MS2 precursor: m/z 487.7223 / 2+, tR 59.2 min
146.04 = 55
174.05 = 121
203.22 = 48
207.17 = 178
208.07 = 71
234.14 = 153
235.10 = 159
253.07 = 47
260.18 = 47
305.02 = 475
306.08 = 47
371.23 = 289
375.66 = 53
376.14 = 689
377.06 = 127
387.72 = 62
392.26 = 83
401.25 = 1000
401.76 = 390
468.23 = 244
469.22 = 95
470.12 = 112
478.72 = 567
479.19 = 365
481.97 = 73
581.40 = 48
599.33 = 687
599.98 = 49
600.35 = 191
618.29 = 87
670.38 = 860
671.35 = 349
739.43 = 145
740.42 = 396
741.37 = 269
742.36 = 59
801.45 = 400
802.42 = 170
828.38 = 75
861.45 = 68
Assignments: y2 +SK (234.14) | y3 +H (371.23) | y5 +LD (599.33) | y6 +A (670.38) | y7 +M (801.45) | y7++ (401.25) | b1 +[Acetyl]-M (174.05) | b2 +M (305.02) | b3 +A (376.14) | b7 (828.38) | y4-H2O (468.23) | y5-H2O (581.40) | y7-H2O++ (392.26) | a1 (146.04) | precursor-H2O++ (478.72) | b3 M+1 (377.06) | y6 M+1 (671.35) | y7 M+1 (802.42)
Candidates:
* [Acetyl]-MMALDHSK: 0.99
Elemental formula: C40H67N11O13S2
Calculated mass: 973.4361 Da
Precursor error: -6.2 ppm
Explained intensity: 68%
Backbone bonds with an ion: 6 of 7
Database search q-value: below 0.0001
From protein: Uncharacterized protein (AB1Y20_021633, A0AB34JK11)
Location: 1-8
Taxon: Prymnesium parvum
Order taken from the database: L4-D5

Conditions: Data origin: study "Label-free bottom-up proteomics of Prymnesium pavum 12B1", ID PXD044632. The sample material stems from Prymnesium parvum. The digest was prepared with trypsin. Fragmentation: CID; instrument: Orbitrap Fusion. The fragment scans are low resolution (about ±0.5 m/z).